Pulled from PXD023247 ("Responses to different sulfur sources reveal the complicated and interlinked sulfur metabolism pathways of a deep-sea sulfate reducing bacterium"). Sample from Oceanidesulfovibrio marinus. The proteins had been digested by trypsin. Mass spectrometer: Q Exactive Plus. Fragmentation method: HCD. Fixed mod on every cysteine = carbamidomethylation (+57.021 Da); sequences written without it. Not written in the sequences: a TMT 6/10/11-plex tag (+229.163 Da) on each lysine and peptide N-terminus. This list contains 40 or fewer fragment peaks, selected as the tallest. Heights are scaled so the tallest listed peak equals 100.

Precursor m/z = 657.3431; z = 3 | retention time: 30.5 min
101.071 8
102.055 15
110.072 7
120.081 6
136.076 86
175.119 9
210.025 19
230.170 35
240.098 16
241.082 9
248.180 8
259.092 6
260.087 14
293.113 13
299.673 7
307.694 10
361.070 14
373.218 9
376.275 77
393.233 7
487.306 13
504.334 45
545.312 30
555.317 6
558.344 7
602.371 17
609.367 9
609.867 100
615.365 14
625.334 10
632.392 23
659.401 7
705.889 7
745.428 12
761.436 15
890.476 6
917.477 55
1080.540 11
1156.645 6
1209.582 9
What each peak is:
101.071: immonium Q
102.055: immonium E
136.076: immonium Y
230.170: intact tag
241.082: internal EE-18
259.092: internal EE
260.087: internal SGD
293.113: internal YE
376.275: y1
487.306: y2-17
504.334: y2
545.312: b3
615.365: y3-17
632.392: y3
745.428: b5
761.436: y4
890.476: y5
917.477: b7
1080.540: b8
1209.582: b9
Call: SLDISGDYEEQQK (0.99)
Explained intensity: 64%
Bond coverage: 8 of 12
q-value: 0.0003
Neutral mass: 1969.007 Da
Specificity: one end was not made by the enzyme